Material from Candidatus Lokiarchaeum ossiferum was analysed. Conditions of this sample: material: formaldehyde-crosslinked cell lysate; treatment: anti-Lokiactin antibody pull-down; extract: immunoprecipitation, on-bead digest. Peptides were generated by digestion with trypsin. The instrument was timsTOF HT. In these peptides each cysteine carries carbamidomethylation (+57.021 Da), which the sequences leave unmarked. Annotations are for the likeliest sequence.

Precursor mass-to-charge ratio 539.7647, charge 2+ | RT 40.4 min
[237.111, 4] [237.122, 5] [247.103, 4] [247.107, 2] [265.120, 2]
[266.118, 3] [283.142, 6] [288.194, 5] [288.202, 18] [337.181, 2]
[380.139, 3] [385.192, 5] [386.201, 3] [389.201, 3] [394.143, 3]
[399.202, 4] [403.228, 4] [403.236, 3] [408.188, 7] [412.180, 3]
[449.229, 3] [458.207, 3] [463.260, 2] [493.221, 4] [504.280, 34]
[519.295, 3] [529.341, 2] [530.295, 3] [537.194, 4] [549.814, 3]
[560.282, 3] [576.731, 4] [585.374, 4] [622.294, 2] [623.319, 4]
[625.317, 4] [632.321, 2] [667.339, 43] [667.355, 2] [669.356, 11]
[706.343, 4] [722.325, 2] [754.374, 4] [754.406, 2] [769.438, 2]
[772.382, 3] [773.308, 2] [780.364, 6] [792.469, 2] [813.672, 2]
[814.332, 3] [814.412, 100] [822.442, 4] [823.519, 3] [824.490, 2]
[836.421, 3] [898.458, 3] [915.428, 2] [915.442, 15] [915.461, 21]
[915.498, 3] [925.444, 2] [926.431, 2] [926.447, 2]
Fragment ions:
- 288.202: y2
- 403.228: y3
- 504.280: y4
- 667.339: y5
- 814.412: y6
- 915.461: y7
- 265.120: b2
- 412.180: b3
- 386.201: y3-NH3
- 399.202: y6-NH3 2+
- 449.229: y7-H2O 2+
- 247.107: b2-H2O
- 773.308: b6-H2O
- 237.122: a2
Best candidate: YTFYTDLR, probability 0.99
Mods: none
Precursor mass error: +1.6 ppm
Protein: Actin, cytoplasmic 2 (NEF87_003313, A0ABY6HUK8)
Residues: 91-98
Measured neutral mass: 1077.515 Da
Peptide ends: one end was not made by the enzyme